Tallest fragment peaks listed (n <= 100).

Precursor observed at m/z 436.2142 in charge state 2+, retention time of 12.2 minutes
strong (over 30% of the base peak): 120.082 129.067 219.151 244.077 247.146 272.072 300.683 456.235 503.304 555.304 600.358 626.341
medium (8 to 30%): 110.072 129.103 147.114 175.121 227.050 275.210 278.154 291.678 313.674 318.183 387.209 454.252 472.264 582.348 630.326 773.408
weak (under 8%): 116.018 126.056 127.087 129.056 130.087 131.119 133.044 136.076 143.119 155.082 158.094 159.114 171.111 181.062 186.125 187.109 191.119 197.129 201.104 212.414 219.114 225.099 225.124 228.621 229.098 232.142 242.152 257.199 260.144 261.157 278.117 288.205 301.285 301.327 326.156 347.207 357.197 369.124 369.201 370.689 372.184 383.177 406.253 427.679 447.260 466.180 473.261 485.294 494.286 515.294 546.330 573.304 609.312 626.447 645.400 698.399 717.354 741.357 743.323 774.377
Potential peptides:
  [Gln->pyro-Glu]-QC[Carbamidomethyl]PPMKK [0.99]
Chemical formula: C37H62N10O10S2; Calculated monoisotopic mass: 870.4092 Da; Error: +5.3 ppm; Matched intensity: 33%; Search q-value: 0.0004; Protein's organism: Homo sapiens; Observed mass: 870.414 Da; Order taken from the database: Q1-C2
Peak annotations:
m/z 129.103: y1-H2O
m/z 130.087: y1-NH3
m/z 133.044: C(cam) immonium
m/z 147.114: y1
m/z 244.077: a2
m/z 257.199: y2-H2O
m/z 272.072: b2
m/z 275.210: y2
m/z 300.683: y5²⁺
m/z 326.156: int(PPM)
m/z 357.197: int(PMK)
m/z 369.124: b3
m/z 372.184: y6-NH3²⁺
m/z 406.253: y3
m/z 454.252: int(PPMK)
m/z 466.180: b4
m/z 485.294: y4-H2O
m/z 503.304: y4
m/z 600.358: y5

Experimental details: The material is from Homo sapiens. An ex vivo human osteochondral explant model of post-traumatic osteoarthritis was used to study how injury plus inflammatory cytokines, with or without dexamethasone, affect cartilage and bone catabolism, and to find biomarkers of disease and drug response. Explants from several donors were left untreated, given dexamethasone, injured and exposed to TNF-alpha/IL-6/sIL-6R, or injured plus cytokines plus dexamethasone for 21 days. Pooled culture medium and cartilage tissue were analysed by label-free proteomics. Sample details: material: explant culture medium; clinical group: normal (Collins grade 0-1); treatment: mechanical injury + TNF-alpha/IL-6/sIL-6R; dose: 60% strain impact; 25 ng/mL TNF-alpha + 50 ng/mL IL-6 + 250 ng/mL sIL-6R; time: pooled medium days 3-21; medium: low-glucose phenol red-free DMEM. The proteins had been digested by trypsin. Data were collected with HCD fragmentation on Q Exactive HF-X.